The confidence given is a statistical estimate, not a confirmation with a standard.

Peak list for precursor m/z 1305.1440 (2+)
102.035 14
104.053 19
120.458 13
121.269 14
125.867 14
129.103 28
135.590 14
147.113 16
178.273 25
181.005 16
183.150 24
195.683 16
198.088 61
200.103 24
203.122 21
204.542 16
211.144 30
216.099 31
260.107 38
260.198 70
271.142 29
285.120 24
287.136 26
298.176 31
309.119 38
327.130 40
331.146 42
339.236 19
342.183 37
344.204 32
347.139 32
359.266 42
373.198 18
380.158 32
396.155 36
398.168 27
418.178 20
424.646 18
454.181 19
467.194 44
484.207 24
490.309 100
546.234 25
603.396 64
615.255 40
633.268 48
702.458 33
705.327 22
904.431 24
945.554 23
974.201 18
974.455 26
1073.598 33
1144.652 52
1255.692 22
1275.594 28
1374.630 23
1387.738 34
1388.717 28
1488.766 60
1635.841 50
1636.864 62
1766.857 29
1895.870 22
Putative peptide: GSAMQASPLMFTDQAQQDVIMVLK (prob. 0.98)
Monoisotopic mass: 2608.2699 Da; Bond coverage: 17 of 23; Source protein: Lipopolysaccharide-responsive and beige-like anchor protein (Lrba, Q9ESE1); Residues: 2483-2506
What each peak is:
imm(M) 104.053
y1-H2O 129.103
y1 147.113
int(PL-CO) 183.150
b3-H2O 198.088
int(QA) 200.103
int(PL) 211.144
b3 216.099
int(MQ) 260.107
y2 260.198
int(QAS) 287.136
int(SPL) 298.176
int(AMQ) 331.146
b4 347.139
y3 359.266
int(SAMQ) 418.178
y4 490.309
b6 546.234
y5 603.396
b7-H2O 615.255
b7 633.268
y6 702.458
int(PLMFTD) 705.327
y8 945.554
b10 974.455
y9 1073.598
y10 1144.652
y11-NH3 1255.692
y12 1387.738
y13 1488.766
y14 1635.841
y15 1766.857

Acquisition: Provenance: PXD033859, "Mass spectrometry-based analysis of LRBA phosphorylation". The sample was sourced from Mus musculus. Conditions of this sample: strain: HEK293T; extract: trypsin digest. The peptides come from proteins digested with trypsin. Acquisition was done on Orbitrap Fusion Lumos.